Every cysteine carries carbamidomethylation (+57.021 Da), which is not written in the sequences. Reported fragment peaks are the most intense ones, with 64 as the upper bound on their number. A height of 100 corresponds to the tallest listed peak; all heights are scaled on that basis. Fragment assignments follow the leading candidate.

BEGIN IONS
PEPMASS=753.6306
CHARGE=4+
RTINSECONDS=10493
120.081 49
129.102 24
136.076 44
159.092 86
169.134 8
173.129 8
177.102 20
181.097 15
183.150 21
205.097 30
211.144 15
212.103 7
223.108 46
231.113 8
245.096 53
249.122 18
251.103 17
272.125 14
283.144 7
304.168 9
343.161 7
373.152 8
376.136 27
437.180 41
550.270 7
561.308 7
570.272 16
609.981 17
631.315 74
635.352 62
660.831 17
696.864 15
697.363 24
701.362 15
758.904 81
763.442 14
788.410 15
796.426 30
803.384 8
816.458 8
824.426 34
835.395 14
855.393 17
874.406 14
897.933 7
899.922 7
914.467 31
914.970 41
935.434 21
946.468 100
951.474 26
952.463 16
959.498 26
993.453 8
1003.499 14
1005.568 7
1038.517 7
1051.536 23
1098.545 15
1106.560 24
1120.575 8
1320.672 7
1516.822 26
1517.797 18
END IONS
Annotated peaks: 635.352 = y5 | 763.442 = y6 | 1005.568 = y8 | 1320.672 = y11 | 660.831 = y11²⁺ | 1516.822 = y13 | 758.904 = y13²⁺ | 824.426 = y14²⁺ | 897.933 = y15²⁺ | 946.468 = y16²⁺ | 631.315 = y16³⁺ | 1051.536 = y18²⁺ | 701.362 = y18³⁺ | 251.103 = b2 | 437.180 = b3 | 550.270 = b4 | 1120.575 = b10 | 914.467 = y16-CH4SO²⁺ | 223.108 = a2 | 183.150 = int(PL-CO) | 211.144 = int(PL) | 245.096 = int(PM[Oxidation]) | 376.136 = int(PM[Oxidation]M) | 136.076 = immonium Y | 159.092 = immonium W | 914.970 = y16-CH4SO²⁺ isotope
Peptide: SYWLSTTAPLPM[Oxidation]MPVAEDEIKPYISR (confidence 0.85); else SYWLSTTAPLPMM[Oxidation]PVAEDEIKPYISR (confidence 0.05)
Localization is not certain.
Mods: oxidation on M12; Elemental formula: C137H211N31O41S2; Error: +3.7 ppm; Intensity explained: 60%; Organism: Homo sapiens; Measured neutral mass: 3010.493 Da; Residues the ladder does not order: S1-Y2, S5-A8, P9-L10, P14-V15, A16-D18, E19-I20, P22-R26

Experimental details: organism=Homo sapiens. FFPE tissue protein extraction, FASP digestion, SAX fractionation into 6 fractions, super-SILAC heavy-labelled spike-in standard; LC-MS/MS on Q Exactive. Sample conditions: material: prostate tissue, FFPE radical prostatectomy; extract: whole cell protein extract, FASP digest; method: super-SILAC spike-in, SAX fractionation, Q Exactive. The sample was digested using trypsin. Frag. method: HCD.